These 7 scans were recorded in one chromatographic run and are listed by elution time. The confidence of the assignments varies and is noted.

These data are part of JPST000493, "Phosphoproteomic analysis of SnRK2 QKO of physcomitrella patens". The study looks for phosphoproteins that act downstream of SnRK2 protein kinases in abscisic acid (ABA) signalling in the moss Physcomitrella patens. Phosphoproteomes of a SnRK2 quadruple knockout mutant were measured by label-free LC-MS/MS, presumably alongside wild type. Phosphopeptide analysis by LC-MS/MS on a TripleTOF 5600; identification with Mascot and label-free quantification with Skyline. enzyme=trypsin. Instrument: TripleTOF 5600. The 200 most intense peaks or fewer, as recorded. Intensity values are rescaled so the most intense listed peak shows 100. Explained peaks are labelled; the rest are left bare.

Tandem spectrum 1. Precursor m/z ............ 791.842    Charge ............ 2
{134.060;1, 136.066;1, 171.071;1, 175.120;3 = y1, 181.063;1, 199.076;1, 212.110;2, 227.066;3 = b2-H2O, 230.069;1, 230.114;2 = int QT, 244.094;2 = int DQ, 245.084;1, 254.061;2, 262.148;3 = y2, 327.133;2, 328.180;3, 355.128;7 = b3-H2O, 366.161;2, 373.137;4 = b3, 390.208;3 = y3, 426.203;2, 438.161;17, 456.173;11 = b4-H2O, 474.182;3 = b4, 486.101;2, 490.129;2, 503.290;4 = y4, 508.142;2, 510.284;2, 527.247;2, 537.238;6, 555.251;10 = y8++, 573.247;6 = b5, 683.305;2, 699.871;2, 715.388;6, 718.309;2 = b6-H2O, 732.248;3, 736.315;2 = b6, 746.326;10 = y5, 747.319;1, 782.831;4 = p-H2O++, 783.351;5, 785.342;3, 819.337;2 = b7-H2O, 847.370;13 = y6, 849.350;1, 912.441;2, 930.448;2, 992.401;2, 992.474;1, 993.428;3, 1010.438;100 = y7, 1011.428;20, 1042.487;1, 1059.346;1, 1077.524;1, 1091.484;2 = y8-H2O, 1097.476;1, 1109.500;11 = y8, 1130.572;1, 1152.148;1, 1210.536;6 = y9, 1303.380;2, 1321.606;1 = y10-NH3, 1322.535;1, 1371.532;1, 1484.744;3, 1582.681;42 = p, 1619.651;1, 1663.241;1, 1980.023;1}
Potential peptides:
- EDQTVYTY(ph)IQSR, probability 99%
Formula: C65H100N17O27P
Monoisotopic mass: 1581.6712 Da
Matched intensity: 68%
Stretches of unproven order: E1-Q3

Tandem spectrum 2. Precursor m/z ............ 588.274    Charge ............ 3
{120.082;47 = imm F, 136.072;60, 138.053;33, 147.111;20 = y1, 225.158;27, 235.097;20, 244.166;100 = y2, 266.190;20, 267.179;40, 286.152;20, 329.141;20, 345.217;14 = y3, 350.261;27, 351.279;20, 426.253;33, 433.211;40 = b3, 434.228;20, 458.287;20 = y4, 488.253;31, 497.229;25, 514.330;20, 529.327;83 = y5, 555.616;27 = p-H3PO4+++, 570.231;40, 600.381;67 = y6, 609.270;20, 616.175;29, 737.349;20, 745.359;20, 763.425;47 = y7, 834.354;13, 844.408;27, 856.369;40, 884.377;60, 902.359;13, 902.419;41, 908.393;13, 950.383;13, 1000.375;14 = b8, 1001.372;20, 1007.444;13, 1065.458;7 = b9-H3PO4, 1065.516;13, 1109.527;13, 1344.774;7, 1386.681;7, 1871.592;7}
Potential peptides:
- FERPSS(ph)SEYAAITPK, probability 40%
- FERPS(ph)SSEYAAITPK, probability 30%
- FERPSSS(ph)EYAAITPK, probability 15%
The fragments leave the site open.

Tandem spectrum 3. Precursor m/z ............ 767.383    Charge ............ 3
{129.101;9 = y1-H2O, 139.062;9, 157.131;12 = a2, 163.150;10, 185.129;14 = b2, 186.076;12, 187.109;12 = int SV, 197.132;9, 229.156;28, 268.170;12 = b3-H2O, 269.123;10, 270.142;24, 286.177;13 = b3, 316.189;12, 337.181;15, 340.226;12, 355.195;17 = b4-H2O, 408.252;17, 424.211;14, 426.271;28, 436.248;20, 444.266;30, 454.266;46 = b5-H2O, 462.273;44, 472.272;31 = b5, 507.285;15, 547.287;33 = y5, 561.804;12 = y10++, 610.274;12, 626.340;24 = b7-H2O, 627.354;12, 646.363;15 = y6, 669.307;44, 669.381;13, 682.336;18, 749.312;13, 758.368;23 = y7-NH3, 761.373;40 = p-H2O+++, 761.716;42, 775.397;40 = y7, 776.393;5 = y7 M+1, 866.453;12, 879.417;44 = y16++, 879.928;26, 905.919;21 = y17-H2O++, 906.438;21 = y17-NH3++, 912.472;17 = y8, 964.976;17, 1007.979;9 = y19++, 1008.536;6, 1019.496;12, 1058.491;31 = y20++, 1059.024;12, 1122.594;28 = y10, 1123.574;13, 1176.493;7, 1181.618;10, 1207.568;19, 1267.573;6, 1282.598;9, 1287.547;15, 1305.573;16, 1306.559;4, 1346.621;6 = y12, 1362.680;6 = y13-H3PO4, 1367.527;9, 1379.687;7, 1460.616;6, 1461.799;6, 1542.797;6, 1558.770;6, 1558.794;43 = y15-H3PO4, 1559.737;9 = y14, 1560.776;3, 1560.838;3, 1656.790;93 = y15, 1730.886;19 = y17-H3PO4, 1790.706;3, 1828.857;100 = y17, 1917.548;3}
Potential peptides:
- LATSVATPVNGS(ph)PLHEVNGTQK, probability 99%
Formula: C95H159N28O36P
Monoisotopic mass: 2299.1209 Da
Matched intensity: 53%
Stretches of unproven order: L1-A2, S4-V5, V9-N10, G11-S12, P13-L14, N18-K22

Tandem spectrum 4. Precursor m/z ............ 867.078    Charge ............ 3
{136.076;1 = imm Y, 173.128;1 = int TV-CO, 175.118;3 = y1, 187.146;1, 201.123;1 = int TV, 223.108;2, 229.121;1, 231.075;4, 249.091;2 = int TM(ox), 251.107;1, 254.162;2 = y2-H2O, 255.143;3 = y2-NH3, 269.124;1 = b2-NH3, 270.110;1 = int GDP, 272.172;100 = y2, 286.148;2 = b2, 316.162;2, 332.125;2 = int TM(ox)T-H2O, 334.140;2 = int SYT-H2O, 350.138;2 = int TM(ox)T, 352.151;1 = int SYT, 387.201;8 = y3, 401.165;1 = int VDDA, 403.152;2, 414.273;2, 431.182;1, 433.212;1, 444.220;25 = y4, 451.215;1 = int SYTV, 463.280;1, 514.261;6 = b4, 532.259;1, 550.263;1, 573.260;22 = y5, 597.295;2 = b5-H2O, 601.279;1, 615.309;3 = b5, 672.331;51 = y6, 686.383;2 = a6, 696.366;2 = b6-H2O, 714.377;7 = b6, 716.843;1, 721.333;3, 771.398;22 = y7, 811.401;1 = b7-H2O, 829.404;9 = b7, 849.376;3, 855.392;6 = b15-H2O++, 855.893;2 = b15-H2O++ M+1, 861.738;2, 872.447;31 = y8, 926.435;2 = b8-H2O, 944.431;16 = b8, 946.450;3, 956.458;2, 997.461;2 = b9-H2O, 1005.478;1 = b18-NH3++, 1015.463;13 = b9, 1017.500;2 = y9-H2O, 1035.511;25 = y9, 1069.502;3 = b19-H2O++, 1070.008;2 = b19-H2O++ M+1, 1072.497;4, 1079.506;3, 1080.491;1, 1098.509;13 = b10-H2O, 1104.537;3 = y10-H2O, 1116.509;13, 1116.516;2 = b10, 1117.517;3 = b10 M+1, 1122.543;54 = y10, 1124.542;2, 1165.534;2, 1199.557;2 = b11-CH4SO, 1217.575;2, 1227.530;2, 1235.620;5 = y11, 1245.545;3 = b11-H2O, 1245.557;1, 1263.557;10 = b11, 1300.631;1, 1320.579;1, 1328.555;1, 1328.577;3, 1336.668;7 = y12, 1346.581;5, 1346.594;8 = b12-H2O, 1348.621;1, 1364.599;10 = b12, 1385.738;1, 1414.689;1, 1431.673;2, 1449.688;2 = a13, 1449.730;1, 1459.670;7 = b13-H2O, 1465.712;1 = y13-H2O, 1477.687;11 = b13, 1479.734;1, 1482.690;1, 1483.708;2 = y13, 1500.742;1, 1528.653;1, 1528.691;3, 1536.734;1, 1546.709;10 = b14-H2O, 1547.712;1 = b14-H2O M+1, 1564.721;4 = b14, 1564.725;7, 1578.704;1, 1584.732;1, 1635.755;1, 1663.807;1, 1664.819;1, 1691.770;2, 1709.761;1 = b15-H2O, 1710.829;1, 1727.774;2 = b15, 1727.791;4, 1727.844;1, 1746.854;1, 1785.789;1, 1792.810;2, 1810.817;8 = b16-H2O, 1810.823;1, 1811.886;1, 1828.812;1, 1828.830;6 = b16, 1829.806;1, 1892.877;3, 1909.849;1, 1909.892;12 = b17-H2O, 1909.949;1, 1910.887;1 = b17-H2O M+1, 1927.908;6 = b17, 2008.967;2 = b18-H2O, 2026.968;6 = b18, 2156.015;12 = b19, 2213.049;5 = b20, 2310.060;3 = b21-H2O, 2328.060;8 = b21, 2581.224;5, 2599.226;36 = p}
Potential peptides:
- ERLDTVDDATM(ox)TLSYTVVEGDPR, probability 99%
Formula: C108H175N29O43S
Monoisotopic mass: 2598.2119 Da
Matched intensity: 85%
Stretches of unproven order: E1-R2, L3-D4

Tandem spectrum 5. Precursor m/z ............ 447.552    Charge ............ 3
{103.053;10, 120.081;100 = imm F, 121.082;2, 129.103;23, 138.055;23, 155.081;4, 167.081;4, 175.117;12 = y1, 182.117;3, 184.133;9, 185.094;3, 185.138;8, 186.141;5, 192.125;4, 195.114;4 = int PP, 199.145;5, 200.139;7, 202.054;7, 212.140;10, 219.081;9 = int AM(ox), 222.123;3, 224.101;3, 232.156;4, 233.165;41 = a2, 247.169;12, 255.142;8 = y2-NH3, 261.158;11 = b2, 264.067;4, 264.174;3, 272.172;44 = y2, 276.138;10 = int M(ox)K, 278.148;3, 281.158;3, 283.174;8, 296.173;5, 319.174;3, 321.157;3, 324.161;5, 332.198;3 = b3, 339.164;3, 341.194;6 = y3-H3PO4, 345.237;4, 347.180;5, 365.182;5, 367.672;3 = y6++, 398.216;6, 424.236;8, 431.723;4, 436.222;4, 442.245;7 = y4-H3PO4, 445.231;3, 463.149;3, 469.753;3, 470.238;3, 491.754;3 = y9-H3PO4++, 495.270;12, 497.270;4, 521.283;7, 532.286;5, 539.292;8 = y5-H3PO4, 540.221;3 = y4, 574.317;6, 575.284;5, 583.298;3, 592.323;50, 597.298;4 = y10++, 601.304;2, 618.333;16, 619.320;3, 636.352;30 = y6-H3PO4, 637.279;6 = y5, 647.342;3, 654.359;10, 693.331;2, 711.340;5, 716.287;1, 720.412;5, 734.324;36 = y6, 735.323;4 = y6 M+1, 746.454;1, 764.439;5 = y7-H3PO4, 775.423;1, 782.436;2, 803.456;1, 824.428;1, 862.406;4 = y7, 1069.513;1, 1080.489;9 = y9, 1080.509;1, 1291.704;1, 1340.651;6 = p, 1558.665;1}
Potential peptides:
- FLAM(ox)KPPTS(ph)PR, probability 95%
Formula: C57H94N15O18PS
Monoisotopic mass: 1339.6360 Da
Matched intensity: 50%
Stretches of unproven order: T8-S9

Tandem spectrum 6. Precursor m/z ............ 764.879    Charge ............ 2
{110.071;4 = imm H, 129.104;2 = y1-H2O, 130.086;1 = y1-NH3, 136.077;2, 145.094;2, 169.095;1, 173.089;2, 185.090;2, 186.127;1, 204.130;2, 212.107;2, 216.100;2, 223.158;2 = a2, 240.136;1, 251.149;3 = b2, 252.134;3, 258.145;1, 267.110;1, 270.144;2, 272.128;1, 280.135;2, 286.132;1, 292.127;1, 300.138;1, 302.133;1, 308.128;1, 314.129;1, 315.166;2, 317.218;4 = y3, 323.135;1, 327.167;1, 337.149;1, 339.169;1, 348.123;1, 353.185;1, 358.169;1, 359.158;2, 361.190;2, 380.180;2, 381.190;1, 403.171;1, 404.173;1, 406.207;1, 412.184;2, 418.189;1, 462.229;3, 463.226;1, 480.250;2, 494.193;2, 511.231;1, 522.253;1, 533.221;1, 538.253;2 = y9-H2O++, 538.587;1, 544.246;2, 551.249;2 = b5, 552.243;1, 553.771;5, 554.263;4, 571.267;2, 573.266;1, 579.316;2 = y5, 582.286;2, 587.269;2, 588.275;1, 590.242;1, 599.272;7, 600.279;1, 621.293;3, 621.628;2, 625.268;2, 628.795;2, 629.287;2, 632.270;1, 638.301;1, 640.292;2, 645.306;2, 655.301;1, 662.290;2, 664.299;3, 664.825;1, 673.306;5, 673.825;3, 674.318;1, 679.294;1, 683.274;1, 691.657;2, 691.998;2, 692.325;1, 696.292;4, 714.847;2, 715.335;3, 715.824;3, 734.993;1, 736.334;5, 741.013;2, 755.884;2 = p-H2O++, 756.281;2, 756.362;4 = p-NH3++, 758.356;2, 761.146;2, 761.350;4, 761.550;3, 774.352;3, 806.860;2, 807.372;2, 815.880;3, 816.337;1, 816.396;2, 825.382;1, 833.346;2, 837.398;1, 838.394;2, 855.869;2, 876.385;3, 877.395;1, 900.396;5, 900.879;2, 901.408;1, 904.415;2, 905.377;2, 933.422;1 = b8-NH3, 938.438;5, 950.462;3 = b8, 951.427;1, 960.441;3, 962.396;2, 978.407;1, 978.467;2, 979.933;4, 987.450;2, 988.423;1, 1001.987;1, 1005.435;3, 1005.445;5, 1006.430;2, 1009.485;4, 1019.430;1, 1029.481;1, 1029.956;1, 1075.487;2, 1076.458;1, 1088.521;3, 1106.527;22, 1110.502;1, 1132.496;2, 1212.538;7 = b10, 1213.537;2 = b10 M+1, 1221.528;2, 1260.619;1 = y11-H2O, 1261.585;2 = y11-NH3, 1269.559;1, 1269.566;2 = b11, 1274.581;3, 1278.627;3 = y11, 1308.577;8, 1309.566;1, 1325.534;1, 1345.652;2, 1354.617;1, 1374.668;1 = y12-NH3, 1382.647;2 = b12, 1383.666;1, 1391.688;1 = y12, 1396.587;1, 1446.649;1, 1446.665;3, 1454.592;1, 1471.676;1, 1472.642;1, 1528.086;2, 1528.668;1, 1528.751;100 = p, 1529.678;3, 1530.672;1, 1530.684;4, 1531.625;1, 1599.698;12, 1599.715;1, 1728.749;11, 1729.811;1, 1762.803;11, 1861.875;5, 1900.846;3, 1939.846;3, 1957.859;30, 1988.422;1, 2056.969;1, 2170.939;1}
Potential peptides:
- HLQGDRQDFDGLK, probability 90%
Formula: C65H101N21O22
Monoisotopic mass: 1527.7430 Da
Matched intensity: 28%
Stretches of unproven order: Q3-D5, R6-D8, F9-D10

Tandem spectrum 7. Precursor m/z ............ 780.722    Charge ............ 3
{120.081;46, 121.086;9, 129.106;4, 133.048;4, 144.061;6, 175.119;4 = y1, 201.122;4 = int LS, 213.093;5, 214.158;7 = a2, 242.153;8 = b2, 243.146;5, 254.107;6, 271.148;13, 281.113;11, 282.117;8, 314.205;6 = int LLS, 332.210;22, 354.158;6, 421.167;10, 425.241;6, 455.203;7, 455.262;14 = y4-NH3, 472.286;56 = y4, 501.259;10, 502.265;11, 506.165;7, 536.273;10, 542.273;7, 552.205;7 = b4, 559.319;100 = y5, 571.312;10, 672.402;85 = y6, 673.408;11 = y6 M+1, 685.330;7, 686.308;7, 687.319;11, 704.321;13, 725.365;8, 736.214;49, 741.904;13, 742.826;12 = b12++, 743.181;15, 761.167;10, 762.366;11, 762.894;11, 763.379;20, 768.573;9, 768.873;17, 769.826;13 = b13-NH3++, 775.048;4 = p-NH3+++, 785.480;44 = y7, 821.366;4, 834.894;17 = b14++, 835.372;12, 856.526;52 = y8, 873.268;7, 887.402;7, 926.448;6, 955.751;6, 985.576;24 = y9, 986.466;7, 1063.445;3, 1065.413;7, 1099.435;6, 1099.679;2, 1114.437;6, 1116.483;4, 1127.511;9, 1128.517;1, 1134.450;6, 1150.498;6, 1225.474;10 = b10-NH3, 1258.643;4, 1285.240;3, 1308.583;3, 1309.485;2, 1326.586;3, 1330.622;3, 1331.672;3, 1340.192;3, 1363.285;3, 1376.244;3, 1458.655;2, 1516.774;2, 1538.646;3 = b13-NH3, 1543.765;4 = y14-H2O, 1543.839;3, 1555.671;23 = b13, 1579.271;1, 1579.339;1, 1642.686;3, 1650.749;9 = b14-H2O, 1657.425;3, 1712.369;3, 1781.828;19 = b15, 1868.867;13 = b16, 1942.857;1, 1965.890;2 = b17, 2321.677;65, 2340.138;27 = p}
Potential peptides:
- QLET(ph)VKSSEC(cam)LEALLSPSIR, probability 55%
- QLETVKS(ph)SEC(cam)LEALLSPSIR, probability 25%
- QLETVKSS(ph)EC(cam)LEALLSPSIR, probability 20%
The fragments leave the site open.